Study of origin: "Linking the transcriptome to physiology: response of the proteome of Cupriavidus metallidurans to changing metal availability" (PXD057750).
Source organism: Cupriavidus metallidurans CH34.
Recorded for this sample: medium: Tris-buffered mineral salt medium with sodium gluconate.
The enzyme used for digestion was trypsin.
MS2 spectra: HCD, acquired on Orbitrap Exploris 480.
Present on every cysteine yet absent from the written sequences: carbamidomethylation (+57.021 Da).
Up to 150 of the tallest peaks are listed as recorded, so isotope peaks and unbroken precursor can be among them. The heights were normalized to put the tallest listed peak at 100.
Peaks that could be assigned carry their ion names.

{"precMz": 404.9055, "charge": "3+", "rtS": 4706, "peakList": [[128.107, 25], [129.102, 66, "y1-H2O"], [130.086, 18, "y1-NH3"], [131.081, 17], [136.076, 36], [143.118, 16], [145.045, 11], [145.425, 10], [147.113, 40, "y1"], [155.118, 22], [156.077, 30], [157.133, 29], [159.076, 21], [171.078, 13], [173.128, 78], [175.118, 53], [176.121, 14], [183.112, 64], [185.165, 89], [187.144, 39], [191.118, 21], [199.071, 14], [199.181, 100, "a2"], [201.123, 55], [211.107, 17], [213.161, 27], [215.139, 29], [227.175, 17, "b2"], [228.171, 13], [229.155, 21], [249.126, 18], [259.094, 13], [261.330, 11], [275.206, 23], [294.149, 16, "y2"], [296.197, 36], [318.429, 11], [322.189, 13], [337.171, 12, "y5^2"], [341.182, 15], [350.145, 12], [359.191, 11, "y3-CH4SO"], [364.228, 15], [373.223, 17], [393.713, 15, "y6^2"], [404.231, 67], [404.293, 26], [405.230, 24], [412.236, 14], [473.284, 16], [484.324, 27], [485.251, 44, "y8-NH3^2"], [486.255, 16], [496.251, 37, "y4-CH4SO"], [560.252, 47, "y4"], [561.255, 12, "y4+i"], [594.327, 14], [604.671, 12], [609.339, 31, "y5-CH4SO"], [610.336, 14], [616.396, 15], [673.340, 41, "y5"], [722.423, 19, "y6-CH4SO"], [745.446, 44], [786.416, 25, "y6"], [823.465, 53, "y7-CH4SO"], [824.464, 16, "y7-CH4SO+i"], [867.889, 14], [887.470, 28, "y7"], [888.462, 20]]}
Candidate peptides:
* ILVTLLHEM(ox)K, 99%
Modified residues: oxidation on M9 | Intensity explained: 34% | Bonds covered: 7 of 9 | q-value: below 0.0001 | Neutral mass: 1211.695 Da | Residues whose order the peaks leave open: H7-E8